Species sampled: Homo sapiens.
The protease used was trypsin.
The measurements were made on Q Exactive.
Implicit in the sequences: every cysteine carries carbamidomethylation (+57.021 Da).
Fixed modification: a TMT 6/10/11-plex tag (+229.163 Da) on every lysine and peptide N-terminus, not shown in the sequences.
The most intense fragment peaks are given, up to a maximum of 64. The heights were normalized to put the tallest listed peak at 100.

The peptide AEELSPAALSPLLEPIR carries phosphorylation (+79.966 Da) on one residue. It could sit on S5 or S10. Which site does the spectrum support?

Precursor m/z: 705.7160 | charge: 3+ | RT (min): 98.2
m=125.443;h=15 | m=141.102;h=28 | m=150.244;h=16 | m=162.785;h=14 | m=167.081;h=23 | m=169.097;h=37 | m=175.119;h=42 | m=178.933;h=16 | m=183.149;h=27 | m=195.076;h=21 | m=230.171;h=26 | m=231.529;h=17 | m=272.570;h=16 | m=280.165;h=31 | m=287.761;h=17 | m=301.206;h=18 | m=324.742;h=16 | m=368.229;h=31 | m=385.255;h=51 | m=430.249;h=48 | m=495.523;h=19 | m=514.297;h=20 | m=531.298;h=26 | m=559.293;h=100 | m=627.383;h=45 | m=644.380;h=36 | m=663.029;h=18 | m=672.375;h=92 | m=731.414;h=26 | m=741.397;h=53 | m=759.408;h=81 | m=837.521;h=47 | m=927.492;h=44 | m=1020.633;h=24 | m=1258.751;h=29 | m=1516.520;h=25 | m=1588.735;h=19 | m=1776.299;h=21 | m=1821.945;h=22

The site is S10, and the peptide is written AEELSPAALS(ph)PLLEPIR. Checked against b5 at 759.408 and b7 at 927.492: S10 fits, no fit for S5.

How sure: 99%
Peak annotations: 175.119 -> y1 +R, 385.255 -> y3 +PI, 514.297 -> y4 +E, 627.383 -> y5 +L, 837.521 -> y7 +PL, 301.206 -> b1 +A, 430.249 -> b2 +E, 559.293 -> b3 +E, 672.375 -> b4 +L, 759.408 -> b5 +S, 927.492 -> b7 +PA, 368.229 -> y3-NH3, 1258.751 -> y12-H3PO4, 741.397 -> b5-H2O, 531.298 -> a3, 644.380 -> a4, 731.414 -> a5, 141.102 -> int(PA-CO), 169.097 -> int(PA), 230.171 -> tag ion